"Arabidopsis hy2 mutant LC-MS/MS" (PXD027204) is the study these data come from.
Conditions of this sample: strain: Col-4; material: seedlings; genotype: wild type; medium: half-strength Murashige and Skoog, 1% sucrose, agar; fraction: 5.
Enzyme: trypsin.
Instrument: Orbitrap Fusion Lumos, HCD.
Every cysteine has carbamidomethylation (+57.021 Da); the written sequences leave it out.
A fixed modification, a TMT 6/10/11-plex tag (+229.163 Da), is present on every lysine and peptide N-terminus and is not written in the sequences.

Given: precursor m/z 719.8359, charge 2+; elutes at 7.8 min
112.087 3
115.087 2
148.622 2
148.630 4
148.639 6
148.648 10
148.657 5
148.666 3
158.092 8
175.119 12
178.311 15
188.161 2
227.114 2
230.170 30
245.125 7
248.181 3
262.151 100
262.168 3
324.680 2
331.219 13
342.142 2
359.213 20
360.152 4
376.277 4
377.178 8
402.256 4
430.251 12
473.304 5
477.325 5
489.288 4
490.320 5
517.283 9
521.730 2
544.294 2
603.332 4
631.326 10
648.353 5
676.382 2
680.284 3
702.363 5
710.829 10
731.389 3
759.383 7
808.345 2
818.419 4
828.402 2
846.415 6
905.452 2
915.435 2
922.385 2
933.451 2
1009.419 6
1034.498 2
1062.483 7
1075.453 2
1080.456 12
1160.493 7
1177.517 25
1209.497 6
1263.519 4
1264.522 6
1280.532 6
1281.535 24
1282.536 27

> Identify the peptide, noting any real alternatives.
EASNQSSEDSR, confident

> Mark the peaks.
m/z 175.119: y1
m/z 262.151: y2
m/z 377.178: y3
m/z 680.284: y6
m/z 808.345: y7
m/z 922.385: y8
m/z 1009.419: y9
m/z 1080.456: y10
m/z 359.213: b1
m/z 430.251: b2
m/z 517.283: b3
m/z 631.326: b4
m/z 759.383: b5
m/z 846.415: b6
m/z 933.451: b7
m/z 1062.483: b8
m/z 1177.517: b9
m/z 158.092: y1-NH3
m/z 245.125: y2-NH3
m/z 360.152: y3-NH3
m/z 828.402: b6-H2O
m/z 915.435: b7-H2O
m/z 1160.493: b9-NH3
m/z 331.219: a1
m/z 402.256: a2
m/z 489.288: a3
m/z 603.332: a4
m/z 731.389: a5
m/z 818.419: a6
m/z 905.452: a7
m/z 1034.498: a8
m/z 710.829: p-H2O++
m/z 112.087: Imm-R-NH3
m/z 230.170: tag ion